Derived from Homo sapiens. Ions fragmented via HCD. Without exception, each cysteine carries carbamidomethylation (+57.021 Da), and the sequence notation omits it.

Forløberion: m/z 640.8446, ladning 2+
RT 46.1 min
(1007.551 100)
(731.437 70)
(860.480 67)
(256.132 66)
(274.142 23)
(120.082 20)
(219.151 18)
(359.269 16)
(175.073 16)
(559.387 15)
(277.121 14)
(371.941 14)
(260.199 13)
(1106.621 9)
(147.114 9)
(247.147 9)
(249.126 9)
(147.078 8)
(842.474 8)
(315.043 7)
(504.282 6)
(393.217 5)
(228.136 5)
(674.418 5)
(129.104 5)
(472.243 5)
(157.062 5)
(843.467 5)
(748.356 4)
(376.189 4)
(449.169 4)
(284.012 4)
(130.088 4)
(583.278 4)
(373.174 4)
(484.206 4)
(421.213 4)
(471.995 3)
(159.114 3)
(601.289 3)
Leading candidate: SSVFEGDSIVLK
Certainty: almost certain
Close rivals: none
Elemental formula: C57H93N13O20 | Mass error: +6.8 ppm | Intensity explained: 90% | Taxon: Homo sapiens
Labelled peaks:
120.082	immonium F
129.104	y(1)-H2O
130.088	y(1)-NH3
147.078	a(2)
147.114	y(1)
157.062	b(2)-H2O
175.073	b(2)
219.151	int VF-CO
247.147	int VF
249.126	int FE-CO
256.132	b(3)-H2O
260.199	y(2)
274.142	b(3)
277.121	int FE
359.269	y(3)
373.174	int GDSI
376.189	int VFE
393.217	a(4)
421.213	b(4)
449.169	int FEGD
504.282	y(9)^2
559.387	y(5)
674.418	y(6)
731.437	y(7)
842.474	y(8)-H2O
860.480	y(8)
1007.551	y(9)
1106.621	y(10)